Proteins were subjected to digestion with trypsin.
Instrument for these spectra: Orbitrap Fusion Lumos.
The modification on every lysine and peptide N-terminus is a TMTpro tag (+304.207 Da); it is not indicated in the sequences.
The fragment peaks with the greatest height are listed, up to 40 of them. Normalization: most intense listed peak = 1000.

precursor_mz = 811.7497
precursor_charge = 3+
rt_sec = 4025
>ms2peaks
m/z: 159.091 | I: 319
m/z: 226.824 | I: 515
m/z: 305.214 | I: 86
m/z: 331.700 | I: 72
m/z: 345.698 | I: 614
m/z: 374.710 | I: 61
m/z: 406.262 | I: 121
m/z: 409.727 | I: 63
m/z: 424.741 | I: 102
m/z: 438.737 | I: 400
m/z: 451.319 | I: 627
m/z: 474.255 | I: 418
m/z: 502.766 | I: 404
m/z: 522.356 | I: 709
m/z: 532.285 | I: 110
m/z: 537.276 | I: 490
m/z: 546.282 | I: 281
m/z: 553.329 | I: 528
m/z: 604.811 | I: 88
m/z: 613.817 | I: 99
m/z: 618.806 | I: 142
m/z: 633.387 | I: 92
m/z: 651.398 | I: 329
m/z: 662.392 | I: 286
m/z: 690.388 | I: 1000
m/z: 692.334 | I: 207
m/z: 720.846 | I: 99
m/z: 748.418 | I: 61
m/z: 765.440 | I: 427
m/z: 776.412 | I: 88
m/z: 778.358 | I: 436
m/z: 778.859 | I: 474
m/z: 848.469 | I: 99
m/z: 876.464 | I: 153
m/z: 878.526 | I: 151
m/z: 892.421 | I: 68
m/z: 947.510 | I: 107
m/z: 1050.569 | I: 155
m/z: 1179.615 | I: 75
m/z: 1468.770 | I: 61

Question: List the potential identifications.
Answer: TFHWAGSYEGDLNEAK
ID confidence: 0.99

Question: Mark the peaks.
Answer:
159.091 → Imm-W
305.214 → whole tag
345.698 → b(3)(2+)
374.710 → y(4)-NH3(2+)
406.262 → b(1)
438.737 → b(4)(2+)
451.319 → y(1)
474.255 → b(5)(2+)
502.766 → b(6)(2+)
522.356 → y(2)
537.276 → b(7)-H2O(2+)
546.282 → b(7)(2+)
553.329 → b(2)
618.806 → b(8)-H2O(2+)
633.387 → y(3)-H2O
651.398 → y(3)
662.392 → a(3)
690.388 → b(3)
692.334 → b(9)(2+)
720.846 → b(10)(2+)
748.418 → y(4)-NH3
765.440 → y(4)
778.358 → b(11)(2+)
778.859 → b(11)(2+) iso1
848.469 → a(4)
876.464 → b(4)
878.526 → y(5)
947.510 → b(5)
1050.569 → y(7)
1179.615 → y(8)